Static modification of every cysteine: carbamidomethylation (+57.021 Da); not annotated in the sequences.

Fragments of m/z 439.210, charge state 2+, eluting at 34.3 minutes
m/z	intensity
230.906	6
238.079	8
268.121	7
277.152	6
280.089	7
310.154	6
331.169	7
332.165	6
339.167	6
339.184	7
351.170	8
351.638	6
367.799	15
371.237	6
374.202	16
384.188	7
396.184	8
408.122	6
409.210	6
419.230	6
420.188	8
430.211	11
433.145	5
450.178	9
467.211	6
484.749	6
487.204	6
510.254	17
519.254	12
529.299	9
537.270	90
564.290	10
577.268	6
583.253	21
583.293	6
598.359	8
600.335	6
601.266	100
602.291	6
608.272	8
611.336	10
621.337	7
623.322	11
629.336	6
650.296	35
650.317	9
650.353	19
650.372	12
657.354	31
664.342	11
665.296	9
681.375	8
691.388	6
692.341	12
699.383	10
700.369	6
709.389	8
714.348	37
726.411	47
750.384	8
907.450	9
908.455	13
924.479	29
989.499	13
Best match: YIYSM[Oxidation]GK
ID confidence: 90%
Other candidates: n/a
Modified residues: oxidation on M5
Chemical formula: C40H60N8O12S
Calculated monoisotopic mass: 876.4051 Da
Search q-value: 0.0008
Protein: Uncharacterized mitochondrial membrane protein C800.14c (SPBC800.14c, Q9C0W5)
Residues: 47-53
Measured neutral mass: 876.405 Da
Residues whose order the peaks leave open: Y3-S4, M5-K7
Peak labels: {"351.170": "y3", "601.266": "y5", "714.348": "y6", "277.152": "b2", "374.202": "y4-CH4SO", "420.188": "y4-H2O", "537.270": "y5-CH4SO", "583.253": "y5-H2O", "650.353": "y6-CH4SO", "430.211": "p-H2O++"}

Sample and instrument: Species of origin: Schizosaccharomyces pombe 927. Sample conditions: material: mitochondria; extract: anti-cMyc immunoprecipitate. Digestion of the proteins employed trypsin. The instrument in this experiment was timsTOF Pro.